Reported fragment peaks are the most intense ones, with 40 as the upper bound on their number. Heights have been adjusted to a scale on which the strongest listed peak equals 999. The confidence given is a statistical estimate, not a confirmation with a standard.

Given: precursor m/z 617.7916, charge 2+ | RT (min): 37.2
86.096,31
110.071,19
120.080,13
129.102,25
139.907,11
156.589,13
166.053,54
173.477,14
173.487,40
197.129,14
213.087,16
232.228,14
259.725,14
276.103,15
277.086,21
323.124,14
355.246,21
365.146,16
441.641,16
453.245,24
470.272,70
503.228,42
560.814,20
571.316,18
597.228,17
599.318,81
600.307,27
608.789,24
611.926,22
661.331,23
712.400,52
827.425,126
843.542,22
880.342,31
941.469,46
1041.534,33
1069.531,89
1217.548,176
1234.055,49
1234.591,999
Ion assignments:
mz,ion
166.053,y1 +M(+15.99)
880.342,y7
355.246,b3 +RVV
470.272,b4 +D
599.318,b5 +E
712.400,b6 +L
827.425,b7 +D
941.469,b8 +N
1069.531,b9 +Q
276.103,y2-H2O
277.086,y2-NH3
453.245,b4-NH3
1041.534,a9
608.789,p-H2O++
86.096,imm. L/I
Interpretation: RVVDELDNQM(+15.99)
Confidence: 99%
Elemental formula: C49H83N15O20S | Explained intensity: 30% | Source protein: Adenylate kinase isoenzyme 6 (AK6, Q9Y3D8) | Protein's organism: Homo sapiens | Stretches of unproven order: R1-V3

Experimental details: The origin of the sample is Homo sapiens. Take into account that no protease digestion was applied to these peptides. Note that the instrument was Orbitrap Fusion.